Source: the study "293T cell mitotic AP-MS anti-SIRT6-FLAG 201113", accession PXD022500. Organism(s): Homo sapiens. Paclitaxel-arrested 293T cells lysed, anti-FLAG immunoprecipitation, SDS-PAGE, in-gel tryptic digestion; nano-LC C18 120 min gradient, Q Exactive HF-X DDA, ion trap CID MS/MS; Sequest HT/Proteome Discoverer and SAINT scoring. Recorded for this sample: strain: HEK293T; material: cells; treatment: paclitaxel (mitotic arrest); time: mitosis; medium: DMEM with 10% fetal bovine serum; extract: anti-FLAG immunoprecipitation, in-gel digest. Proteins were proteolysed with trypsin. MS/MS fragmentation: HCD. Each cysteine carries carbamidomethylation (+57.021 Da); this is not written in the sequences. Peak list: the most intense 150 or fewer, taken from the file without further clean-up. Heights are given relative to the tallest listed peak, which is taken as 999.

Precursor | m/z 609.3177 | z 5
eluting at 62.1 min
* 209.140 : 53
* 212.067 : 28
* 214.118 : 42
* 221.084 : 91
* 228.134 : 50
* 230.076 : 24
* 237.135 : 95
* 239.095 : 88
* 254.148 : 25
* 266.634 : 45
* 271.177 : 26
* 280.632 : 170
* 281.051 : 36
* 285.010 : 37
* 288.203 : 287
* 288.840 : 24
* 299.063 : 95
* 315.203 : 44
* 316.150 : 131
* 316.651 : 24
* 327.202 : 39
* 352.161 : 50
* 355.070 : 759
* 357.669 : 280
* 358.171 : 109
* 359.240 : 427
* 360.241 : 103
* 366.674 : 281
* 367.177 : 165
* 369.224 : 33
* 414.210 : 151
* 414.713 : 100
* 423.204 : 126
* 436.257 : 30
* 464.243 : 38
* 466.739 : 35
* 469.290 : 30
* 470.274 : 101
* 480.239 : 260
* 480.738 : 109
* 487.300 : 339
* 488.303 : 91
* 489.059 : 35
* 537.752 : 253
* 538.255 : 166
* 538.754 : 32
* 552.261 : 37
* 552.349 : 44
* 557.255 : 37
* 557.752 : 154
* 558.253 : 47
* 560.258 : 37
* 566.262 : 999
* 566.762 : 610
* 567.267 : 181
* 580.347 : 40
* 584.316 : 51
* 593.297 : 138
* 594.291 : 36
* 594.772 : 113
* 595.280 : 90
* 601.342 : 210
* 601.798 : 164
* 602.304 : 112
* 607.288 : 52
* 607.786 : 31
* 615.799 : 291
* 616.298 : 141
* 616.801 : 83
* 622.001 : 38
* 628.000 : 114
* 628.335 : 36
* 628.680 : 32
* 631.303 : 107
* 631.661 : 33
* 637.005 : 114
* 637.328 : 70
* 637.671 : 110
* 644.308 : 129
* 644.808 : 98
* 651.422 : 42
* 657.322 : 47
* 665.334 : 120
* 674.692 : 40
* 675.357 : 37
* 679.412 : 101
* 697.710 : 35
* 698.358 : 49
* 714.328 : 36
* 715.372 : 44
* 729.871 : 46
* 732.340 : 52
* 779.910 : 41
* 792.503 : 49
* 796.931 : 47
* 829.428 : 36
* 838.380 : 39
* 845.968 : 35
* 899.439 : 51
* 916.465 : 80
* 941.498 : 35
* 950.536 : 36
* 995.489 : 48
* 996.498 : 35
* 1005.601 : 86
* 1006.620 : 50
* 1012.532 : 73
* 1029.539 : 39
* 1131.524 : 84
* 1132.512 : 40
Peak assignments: none made
Interpretation: unassigned
Observed mass: 3041.552 Da